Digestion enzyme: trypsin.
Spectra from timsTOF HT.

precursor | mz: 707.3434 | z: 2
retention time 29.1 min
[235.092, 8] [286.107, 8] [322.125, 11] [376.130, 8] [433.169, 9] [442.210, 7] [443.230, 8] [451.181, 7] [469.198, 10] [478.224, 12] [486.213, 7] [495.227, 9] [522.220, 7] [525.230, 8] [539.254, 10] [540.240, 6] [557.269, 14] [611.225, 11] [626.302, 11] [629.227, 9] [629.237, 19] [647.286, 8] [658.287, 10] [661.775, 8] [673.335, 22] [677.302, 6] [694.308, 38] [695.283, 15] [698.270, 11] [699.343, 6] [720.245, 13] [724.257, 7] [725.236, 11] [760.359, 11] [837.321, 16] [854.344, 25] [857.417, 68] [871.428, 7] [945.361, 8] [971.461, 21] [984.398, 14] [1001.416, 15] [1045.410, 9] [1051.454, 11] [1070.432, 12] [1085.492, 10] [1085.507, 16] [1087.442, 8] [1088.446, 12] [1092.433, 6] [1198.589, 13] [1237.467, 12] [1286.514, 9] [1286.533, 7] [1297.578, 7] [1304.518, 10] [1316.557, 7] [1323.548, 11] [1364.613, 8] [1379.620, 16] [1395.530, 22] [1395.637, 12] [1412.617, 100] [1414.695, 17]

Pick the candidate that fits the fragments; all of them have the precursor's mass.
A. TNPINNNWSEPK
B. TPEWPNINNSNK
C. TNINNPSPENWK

Final answer: C, TNINNPSPENWK. Matching the b and y ions to the spectrum gives 2 for A, 0 for B and 8 for C.

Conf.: 99%
Peaks accounted for: 673.34 = y5, 760.36 = y6, 857.42 = y7, 971.46 = y8, 1085.51 = y9, 1198.59 = y10, 443.23 = b4, 557.27 = b5, 539.25 = b5-H2O, 540.24 = b5-NH3, 525.23 = internal PSPEN